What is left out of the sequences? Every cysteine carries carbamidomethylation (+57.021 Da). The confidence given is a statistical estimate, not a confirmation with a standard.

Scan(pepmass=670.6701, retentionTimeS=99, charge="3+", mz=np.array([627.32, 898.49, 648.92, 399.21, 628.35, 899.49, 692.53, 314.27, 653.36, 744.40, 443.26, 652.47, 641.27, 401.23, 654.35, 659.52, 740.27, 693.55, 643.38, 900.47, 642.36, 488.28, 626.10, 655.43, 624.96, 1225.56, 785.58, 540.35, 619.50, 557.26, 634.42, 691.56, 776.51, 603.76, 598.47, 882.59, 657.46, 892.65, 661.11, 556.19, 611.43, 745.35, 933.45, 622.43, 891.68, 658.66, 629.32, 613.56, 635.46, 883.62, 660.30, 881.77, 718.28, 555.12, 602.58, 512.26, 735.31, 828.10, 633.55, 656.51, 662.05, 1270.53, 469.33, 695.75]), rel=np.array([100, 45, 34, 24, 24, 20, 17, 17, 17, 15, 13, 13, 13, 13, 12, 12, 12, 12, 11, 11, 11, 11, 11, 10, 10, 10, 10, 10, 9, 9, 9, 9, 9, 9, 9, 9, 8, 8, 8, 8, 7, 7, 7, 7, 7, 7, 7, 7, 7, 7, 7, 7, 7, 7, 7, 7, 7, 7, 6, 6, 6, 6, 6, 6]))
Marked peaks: 540.35 y_4, 627.32 y_5 +S, 314.27 y_5++, 740.27 y_6 +L, 399.21 y_7++ +G, 891.68 y_16++, 557.26 b_5, 1270.53 b_12, 692.53 b_13++ +L, 469.33 b_4-NH3, 598.47 b_11-H2O++, 882.59 y_16-H2O++ or b_8-H2O, 628.35 y_5 M+1
Candidate peptides:
1) EVQEAVMLIEAGLSTYEK, 0.90
Modified residues: none
Monoisotopic mass: 2009.0027 Da
Matched intensity: 32%
Bonds covered: 6 of 17
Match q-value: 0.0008
Neutral mass: 2008.988 Da

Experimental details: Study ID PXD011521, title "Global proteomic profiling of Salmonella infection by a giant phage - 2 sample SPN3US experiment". The protein sample was treated with trypsin for digestion. Source instrument: LTQ Orbitrap Velos. MS2 resolution: low (0.5 m/z tolerance).